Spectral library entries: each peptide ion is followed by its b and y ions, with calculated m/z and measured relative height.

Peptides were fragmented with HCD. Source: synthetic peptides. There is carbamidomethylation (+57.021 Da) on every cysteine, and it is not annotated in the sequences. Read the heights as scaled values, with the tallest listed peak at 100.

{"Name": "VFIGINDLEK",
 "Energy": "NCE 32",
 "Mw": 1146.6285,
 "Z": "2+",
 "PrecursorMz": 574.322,
 "data": [[147.113,4,"y1"],[247.144,70,"b2"],[276.155,5,"y2"],[360.228,2,"b3"],[366.200,1,"y6²⁺"],[389.239,9,"y3"],[417.250,3,"b4"],[451.253,5,"y8²⁺"],[504.266,6,"y4"],[524.787,1,"y9²⁺"],[530.334,1,"b5"],[618.309,18,"y5"],[731.393,12,"y6"],[788.415,100,"y7"],[872.488,1,"b8"],[901.499,79,"y8"],[1048.567,10,"y9"]]}

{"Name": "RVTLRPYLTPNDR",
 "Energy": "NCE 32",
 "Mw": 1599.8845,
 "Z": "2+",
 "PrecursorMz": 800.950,
 "data": [[175.119,100,"y1"],[290.146,2,"y2"],[501.242,3,"y4"],[550.832,1,"b9²⁺"],[626.410,3,"b5"],[713.894,87,"b12²⁺"],[722.899,21,"y12²⁺"],[975.489,8,"y8"],[1311.753,2,"b11"],[1426.780,24,"b12"]]}

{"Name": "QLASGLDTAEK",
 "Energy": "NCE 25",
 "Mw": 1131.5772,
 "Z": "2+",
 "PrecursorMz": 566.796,
 "data": [[147.113,8,"y1"],[242.150,32,"b2"],[276.155,5,"y2"],[313.187,14,"b3"],[347.193,6,"y3"],[400.219,2,"b4"],[410.706,15,"y8²⁺"],[446.225,19,"y9²⁺"],[448.240,15,"y4"],[502.767,1,"y10²⁺"],[563.267,38,"y5"],[676.351,18,"y6"],[733.373,67,"y7"],[820.405,76,"y8"],[891.442,100,"y9"],[986.479,2,"b10"],[1004.526,6,"y10"]]}

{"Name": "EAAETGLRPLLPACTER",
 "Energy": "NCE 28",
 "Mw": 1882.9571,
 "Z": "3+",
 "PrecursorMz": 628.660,
 "data": [[175.119,21,"y1"],[201.087,30,"b2"],[272.124,4,"b3"],[367.169,73,"y6²⁺"],[480.253,6,"y8²⁺"],[519.783,4,"b10²⁺"],[606.830,5,"y10²⁺"],[636.277,11,"y5"],[691.882,67,"y12²⁺"],[733.330,78,"y6"],[742.406,100,"y13²⁺"],[806.927,32,"y14²⁺"],[842.446,50,"y15²⁺"],[846.414,5,"y7"],[877.965,6,"y16²⁺"],[959.498,21,"y8"],[1056.551,5,"y9"],[1151.642,4,"b11"]]}

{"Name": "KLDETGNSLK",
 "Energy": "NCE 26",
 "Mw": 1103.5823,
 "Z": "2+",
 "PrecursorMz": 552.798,
 "data": [[147.113,29,"y1"],[242.186,17,"b2"],[260.197,7,"y2"],[347.229,4,"y3"],[357.213,19,"b3"],[479.746,3,"b9²⁺"],[486.256,3,"b4"],[488.751,3,"y9²⁺"],[518.293,8,"y5"],[619.341,12,"y6"],[748.384,25,"y7"],[845.400,17,"b8"],[863.411,100,"y8"],[958.484,25,"b9"],[976.495,83,"y9"]]}

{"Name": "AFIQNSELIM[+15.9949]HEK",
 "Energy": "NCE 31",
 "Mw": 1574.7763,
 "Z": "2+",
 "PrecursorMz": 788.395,
 "data": [[147.113,5,"y1"],[219.113,100,"b2"],[276.155,9,"y2"],[332.197,24,"b3"],[413.214,36,"y3"],[460.255,5,"b4"],[501.750,2,"y8²⁺"],[558.771,4,"y9²⁺"],[560.250,43,"y4"],[574.298,4,"b5"],[622.801,15,"y10²⁺"],[661.330,3,"b6"],[673.334,24,"y5"],[679.343,22,"y11²⁺"],[752.877,4,"y12²⁺"],[786.418,22,"y6"],[790.373,2,"b7"],[903.457,2,"b8"],[915.460,17,"y7"],[1002.492,34,"y8"],[1116.535,59,"y9"],[1163.577,20,"b10"],[1244.594,25,"y10"],[1300.635,1,"b11"],[1357.678,9,"y11"],[1429.678,1,"b12"]]}

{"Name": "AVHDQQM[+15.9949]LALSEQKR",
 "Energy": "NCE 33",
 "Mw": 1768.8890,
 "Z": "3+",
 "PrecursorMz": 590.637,
 "data": [[171.113,4,"b2"],[175.119,15,"y1"],[212.103,1,"b4²⁺"],[216.140,1,"y3²⁺"],[276.132,2,"b5²⁺"],[280.661,1,"y4²⁺"],[303.214,4,"y2"],[308.172,10,"b3"],[324.177,15,"y5²⁺"],[340.162,15,"b6²⁺"],[380.719,16,"y6²⁺"],[413.679,56,"b7²⁺"],[416.238,10,"y7²⁺"],[423.199,5,"b4"],[431.272,14,"y3"],[470.221,16,"b8²⁺"],[472.780,3,"y8²⁺"],[505.740,5,"b9²⁺"],[546.298,3,"y9²⁺"],[551.257,8,"b5"],[560.315,18,"y4"],[605.798,1,"b11²⁺"],[610.327,1,"y10²⁺"],[647.347,97,"y5"],[674.356,2,"y11²⁺"],[679.316,30,"b6"],[731.870,8,"y12²⁺"],[734.348,1,"b13²⁺"],[760.431,100,"y6"],[800.399,13,"y13²⁺"],[826.351,36,"b7"],[831.468,64,"y7"],[939.435,10,"b8"],[944.552,18,"y8"],[1010.472,12,"b9"],[1091.588,2,"y9"],[1123.556,1,"b10"]]}

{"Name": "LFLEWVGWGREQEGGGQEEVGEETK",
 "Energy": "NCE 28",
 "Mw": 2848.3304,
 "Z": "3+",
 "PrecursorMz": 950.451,
 "data": [[147.113,8,"y1"],[248.160,12,"y2"],[261.160,53,"b2"],[374.244,7,"b3"],[503.286,7,"b4"],[563.267,31,"y5"],[662.336,14,"y6"],[791.378,9,"y7"],[909.909,34,"y17²⁺"],[920.421,8,"y8"],[1002.948,13,"y18²⁺"],[1031.459,100,"y19²⁺"],[1080.993,54,"y20²⁺"],[1174.033,53,"y21²⁺"],[1219.544,7,"y12"],[1238.554,29,"y22²⁺"]]}

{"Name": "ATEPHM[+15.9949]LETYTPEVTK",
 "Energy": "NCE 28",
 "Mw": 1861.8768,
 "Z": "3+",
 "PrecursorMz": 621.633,
 "data": [[147.113,6,"y1"],[173.092,27,"b2"],[248.160,16,"y2"],[287.166,16,"y5²⁺"],[302.135,1,"b3"],[337.690,8,"y6²⁺"],[347.229,13,"y3"],[398.687,3,"b7²⁺"],[463.208,7,"b8²⁺"],[476.271,4,"y4"],[513.732,8,"b9²⁺"],[536.246,2,"b5"],[573.324,100,"y5"],[595.263,2,"b10²⁺"],[645.787,3,"b11²⁺"],[674.372,56,"y6"],[683.282,2,"b6"],[732.856,37,"y12²⁺"],[781.382,67,"y13²⁺"],[796.366,8,"b7"],[837.435,43,"y7"],[845.903,13,"y14²⁺"],[896.427,9,"y15²⁺"],[925.408,15,"b8"],[938.483,42,"y8"],[1026.456,13,"b9"],[1067.526,10,"y9"],[1180.610,8,"y10"],[1189.519,6,"b10"],[1290.567,1,"b11"],[1327.645,5,"y11"]]}

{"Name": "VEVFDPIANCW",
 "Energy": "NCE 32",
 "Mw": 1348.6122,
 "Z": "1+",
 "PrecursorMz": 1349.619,
 "data": [[205.097,2,"y1"],[229.118,71,"b2"],[328.187,43,"b3"],[365.128,53,"y2"],[475.255,5,"b4"],[479.171,17,"y3"],[550.208,15,"y4"],[590.282,40,"b5"],[687.335,16,"b6"],[760.345,100,"y6"],[800.419,25,"b7"],[871.456,21,"b8"],[875.372,7,"y7"],[985.499,8,"b9"],[1145.530,5,"b10"]]}

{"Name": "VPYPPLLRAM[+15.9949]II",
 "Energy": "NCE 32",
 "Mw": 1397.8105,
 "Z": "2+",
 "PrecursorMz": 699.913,
 "data": [[132.102,1,"y1"],[197.128,23,"b2"],[245.186,1,"y2"],[360.192,9,"b3"],[423.267,1,"y7²⁺"],[457.245,5,"b4"],[471.794,10,"y8²⁺"],[520.320,100,"y9²⁺"],[577.823,1,"b10²⁺"],[601.852,2,"y10²⁺"],[619.360,1,"y5"],[634.365,1,"b11²⁺"],[650.378,2,"y11²⁺"],[667.381,1,"b6"],[732.444,3,"y6"],[845.528,3,"y7"],[936.567,1,"b8"],[942.581,27,"y8"],[1007.604,1,"b9"],[1039.633,35,"y9"],[1154.639,1,"b10"],[1202.697,10,"y10"],[1299.749,1,"y11"]]}

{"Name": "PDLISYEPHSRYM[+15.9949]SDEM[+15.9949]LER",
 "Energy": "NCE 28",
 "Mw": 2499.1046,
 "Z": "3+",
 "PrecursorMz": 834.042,
 "data": [[175.119,3,"y1"],[213.087,33,"b2"],[326.171,63,"b3"],[439.255,19,"b4"],[526.287,5,"b5"],[818.393,5,"b7"],[841.867,46,"y13²⁺"],[906.388,14,"y14²⁺"],[987.920,28,"y15²⁺"],[1031.436,100,"y16²⁺"],[1087.978,21,"y17²⁺"],[1144.520,17,"y18²⁺"],[1202.033,10,"y19²⁺"]]}

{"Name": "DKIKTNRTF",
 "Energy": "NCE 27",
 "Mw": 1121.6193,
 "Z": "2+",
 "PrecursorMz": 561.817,
 "data": [[244.129,46,"b2"],[267.134,2,"y2"],[357.213,51,"b3"],[383.714,7,"y6²⁺"],[423.235,2,"y3"],[428.754,11,"b7²⁺"],[440.256,24,"y7²⁺"],[479.277,17,"b8²⁺"],[485.308,13,"b4"],[504.303,100,"y8²⁺"],[537.278,11,"y4"],[586.356,3,"b5"],[638.326,65,"y5"],[766.421,92,"y6"],[879.505,59,"y7"]]}

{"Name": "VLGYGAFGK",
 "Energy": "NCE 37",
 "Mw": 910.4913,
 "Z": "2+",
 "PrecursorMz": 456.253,
 "data": [[147.113,22,"y1"],[204.134,73,"y2"],[213.160,27,"b2"],[270.181,8,"b3"],[321.666,1,"y6²⁺"],[351.203,100,"y3"],[422.240,21,"y4"],[479.261,50,"y5"],[642.325,17,"y6"],[699.346,75,"y7"],[812.430,18,"y8"]]}